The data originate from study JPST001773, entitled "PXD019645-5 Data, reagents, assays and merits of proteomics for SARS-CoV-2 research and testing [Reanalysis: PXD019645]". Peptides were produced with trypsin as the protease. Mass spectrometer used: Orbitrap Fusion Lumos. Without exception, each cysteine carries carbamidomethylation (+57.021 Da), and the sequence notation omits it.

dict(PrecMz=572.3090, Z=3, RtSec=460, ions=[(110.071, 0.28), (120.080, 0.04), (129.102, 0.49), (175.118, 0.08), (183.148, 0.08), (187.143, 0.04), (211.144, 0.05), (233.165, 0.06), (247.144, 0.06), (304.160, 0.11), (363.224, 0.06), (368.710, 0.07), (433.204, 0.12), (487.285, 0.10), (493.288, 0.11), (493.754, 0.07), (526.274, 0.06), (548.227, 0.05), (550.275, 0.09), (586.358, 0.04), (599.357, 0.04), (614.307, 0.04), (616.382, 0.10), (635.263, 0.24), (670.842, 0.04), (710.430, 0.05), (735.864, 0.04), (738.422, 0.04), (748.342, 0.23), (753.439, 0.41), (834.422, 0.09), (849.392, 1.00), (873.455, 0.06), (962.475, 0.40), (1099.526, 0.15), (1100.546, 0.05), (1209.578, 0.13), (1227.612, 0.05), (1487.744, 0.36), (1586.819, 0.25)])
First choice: KVFIQHITLSDEER (prob. 0.99)
PTMs: none; Formula: C76H123N21O24; Monoisotopic mass: 1713.9050 Da; Matched intensity: 77%; Bonds covered: 13 of 13; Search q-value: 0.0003; Observed mass: 1713.905 Da; Residues whose order the peaks leave open: none
Fragment matches: 110.07 (imm. H); 120.08 (imm. F); 175.12 (y1); 211.14 (b2-NH3); 247.14 (VF internal); 304.16 (y2); 368.71 (b6-NH3 2+); 433.20 (y3); 526.27 (FIQH internal); 548.23 (y4); 550.28 (y9 2+); 599.36 (b5-NH3); 614.31 (y10 2+); 616.38 (b5); 635.26 (y5); 670.84 (y11 2+); 735.86 (y12-NH3 2+); 748.34 (y6); 753.44 (b6); 849.39 (y7); 962.48 (y8); 1099.53 (y9); 1209.58 (y10-H2O); 1227.61 (y10); 1487.74 (y12); 1586.82 (y13)